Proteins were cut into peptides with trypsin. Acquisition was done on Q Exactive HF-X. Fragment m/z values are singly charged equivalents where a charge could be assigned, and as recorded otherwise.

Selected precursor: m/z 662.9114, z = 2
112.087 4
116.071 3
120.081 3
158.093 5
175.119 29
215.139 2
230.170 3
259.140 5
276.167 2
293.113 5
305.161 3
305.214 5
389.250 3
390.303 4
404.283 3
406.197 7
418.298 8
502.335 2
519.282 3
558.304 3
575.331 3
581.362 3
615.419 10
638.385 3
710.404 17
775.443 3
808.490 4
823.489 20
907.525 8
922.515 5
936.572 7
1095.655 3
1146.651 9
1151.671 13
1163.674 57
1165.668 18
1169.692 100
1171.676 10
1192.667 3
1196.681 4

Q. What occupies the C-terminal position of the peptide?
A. Arginine (R).

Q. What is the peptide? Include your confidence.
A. (tmtpro)-LYELIITR - 99%

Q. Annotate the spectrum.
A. immonium R-NH3 at 112.087, y1-NH3 at 158.093, y1 at 175.119, y2-NH3 at 259.140, y2 at 276.167, tag ion at 305.214, y3 at 389.250, a1 at 390.303, internal YEL at 406.197, b1 at 418.298, y4 at 502.335, internal YELI at 519.282, b2 at 581.362, y5 at 615.419, b3 at 710.404, b4 at 823.489, y7 at 907.525, b5 at 936.572

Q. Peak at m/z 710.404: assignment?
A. For m/z 710.404, the assignment is b3: the first 3 residues (LYE), charge 1+.

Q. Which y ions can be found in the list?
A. y1, y2, y3, y4, y5 and y7.

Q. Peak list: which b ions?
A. b1, b2, b3, b4 and b5.